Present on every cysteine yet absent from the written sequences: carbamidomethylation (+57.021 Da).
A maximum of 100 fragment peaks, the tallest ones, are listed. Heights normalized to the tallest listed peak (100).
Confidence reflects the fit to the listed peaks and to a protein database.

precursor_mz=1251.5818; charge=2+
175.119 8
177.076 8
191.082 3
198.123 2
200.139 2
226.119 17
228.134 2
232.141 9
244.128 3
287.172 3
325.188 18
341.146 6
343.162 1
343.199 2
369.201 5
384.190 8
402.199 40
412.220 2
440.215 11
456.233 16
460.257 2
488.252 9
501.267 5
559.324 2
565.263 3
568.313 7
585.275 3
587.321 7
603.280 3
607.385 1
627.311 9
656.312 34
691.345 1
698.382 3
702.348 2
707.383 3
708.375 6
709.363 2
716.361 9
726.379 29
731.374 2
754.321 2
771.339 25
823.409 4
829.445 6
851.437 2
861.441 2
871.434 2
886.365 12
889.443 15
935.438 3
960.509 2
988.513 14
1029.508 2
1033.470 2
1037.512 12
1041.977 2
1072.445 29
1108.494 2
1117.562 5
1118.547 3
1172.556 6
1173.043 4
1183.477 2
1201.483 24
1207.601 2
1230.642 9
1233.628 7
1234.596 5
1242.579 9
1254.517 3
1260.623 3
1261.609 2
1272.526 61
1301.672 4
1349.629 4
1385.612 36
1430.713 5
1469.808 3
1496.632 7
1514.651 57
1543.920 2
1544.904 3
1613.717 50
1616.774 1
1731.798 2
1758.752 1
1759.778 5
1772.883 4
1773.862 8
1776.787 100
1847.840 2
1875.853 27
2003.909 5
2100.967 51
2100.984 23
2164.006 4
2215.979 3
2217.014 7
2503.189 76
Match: SAKDPQVYVEIAEWDDAESHGR (near certain)
Formula: C108H160N30O39
Calculated mass: 2501.1459 Da
Bonds covered: 20 of 21
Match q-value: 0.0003
Species: Streptomyces rimosus
Neutral mass: 2501.149 Da
Order not shown by the fragments: S1-A2
Ions assigned:
| m/z | ion |
|---|---|
| 1776.787 | y15 |
| 1272.526 | y11 |
| 1514.651 | y13 |
| 2100.967 | y18 |
| 1613.717 | y14 |
| 402.199 | b4 |
| 1385.612 | y12 |
| 656.312 | y6 |
| 1072.445 | y9 |
| 726.379 | b7 |
| 1875.853 | y16 |
| 771.339 | y7 |
| 1201.483 | y10 |
| 325.188 | int. PQV |
| 226.119 | int. PQ |
| 456.233 | y4 |
| 889.443 | b8 |
| 988.513 | b9 |
| 886.365 | y8 |
| 440.215 | int. DPQV |
| 232.141 | y2 |
| 627.311 | b6 |
| 1230.642 | b11 |
| 1242.579 | prec-18^2 |
| 488.252 | int. PQVY |
| 716.361 | int. PQVYVE |
| 175.119 | y1 |
| 384.190 | b4-18 |
| 587.321 | int. PQVYV |
| 1496.632 | y13-18 |
| 1172.556 | y20^2 |
| 708.375 | b7-18 |
| 341.146 | int. DPQ |
| 2003.909 | y17 |
| 1117.562 | b10 |
| 369.201 | y3 |
| 1430.713 | b13 |
| 1301.672 | b12 |
| 287.172 | b3 |
| 2215.979 | y19 |
| 698.382 | a7 |
| 244.128 | int. KD |
| 1254.517 | y11-18 |
| 585.275 | y5 |
| 1041.977 | y18-18^2 |
| 198.123 | int. PQ-28 |
| 412.220 | int. AKDP |
| 200.139 | int. AK |
| 871.434 | b8-18 |
| 1108.494 | y19^2 |
| 1183.477 | y10-18 |
| 754.321 | y7-17 |
| 228.134 | int. QV |

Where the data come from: Organism of origin: Streptomyces rimosus subsp. rimosus. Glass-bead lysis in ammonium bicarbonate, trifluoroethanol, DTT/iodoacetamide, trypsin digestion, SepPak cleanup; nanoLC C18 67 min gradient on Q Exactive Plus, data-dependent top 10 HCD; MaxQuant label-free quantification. Experimental condition: material: cells. Digestion was done with trypsin. Processing: isotope clusters collapsed and converted to charge 1; other peaks left as measured.